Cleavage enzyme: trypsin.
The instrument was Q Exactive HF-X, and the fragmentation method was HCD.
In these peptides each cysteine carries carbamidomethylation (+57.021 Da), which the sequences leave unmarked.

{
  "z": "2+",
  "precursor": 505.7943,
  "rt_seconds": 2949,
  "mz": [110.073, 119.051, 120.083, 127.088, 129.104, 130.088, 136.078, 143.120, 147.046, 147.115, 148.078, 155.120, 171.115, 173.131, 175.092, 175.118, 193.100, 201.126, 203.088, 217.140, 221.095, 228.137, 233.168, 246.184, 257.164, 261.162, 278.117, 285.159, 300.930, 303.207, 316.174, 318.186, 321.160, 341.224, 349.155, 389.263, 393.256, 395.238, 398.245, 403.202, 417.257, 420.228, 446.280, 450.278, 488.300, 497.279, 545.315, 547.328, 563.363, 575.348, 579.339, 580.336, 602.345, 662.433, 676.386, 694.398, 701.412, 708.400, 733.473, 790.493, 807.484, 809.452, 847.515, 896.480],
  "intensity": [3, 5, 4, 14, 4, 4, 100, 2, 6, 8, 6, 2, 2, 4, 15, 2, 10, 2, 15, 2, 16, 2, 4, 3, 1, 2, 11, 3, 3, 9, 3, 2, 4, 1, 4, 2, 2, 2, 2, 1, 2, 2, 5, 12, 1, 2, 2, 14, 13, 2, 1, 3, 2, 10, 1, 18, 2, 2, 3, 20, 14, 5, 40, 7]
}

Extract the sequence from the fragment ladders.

Precursor m/z 505.7943 at 2+ works out to 1009.574 Da neutral mass.

y ions: C-terminus first, starting mass water plus a proton (19.018):
y1 147.115: +128.097 = K
y2 246.184: +99.069 = V
y3 303.207: +57.023 = G
y4 450.278: +147.071 = F
y5 563.363: +113.085 = L/I
y6 662.433: +99.070 = V
y7 733.473: +71.040 = A
y8 790.493: +57.020 = G
y9 847.515: +57.022 = G
Subtracting the last y ion from MH+: 163.07 = Y

b ladder from the N-terminus, baseline proton = 1.007:
b2 221.095: +220.088 = a gap consistent with G + Y
b3 278.117: +57.022 = G
b4 349.155: +71.038 = A

The matching peptide is YGGAVLFGVK; 1009.560 Da is its calculated mass. The steps do not tell L from I, so the letters chosen there are not shown by the ladders.

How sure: very high, 99%
Explained peaks:
- imm(F), 120.083
- y1-H2O, 129.104
- y1-NH3, 130.088
- imm(Y), 136.078
- int. AV-CO, 143.120
- y1, 147.115
- int. AV, 171.115
- a2, 193.100
- b2, 221.095
- int. GAV, 228.137
- int. LF-CO, 233.168
- y2, 246.184
- int. LF, 261.162
- b3, 278.117
- int. GGAV, 285.159
- y3, 303.207
- int. LFG, 318.186
- a4, 321.160
- int. GAVL, 341.224
- b4, 349.155
- int. VLFG, 417.257
- y4, 450.278
- precursor-NH3++, 497.279
- y5, 563.363
- y6, 662.433
- y7, 733.473
- y8, 790.493
- y9, 847.515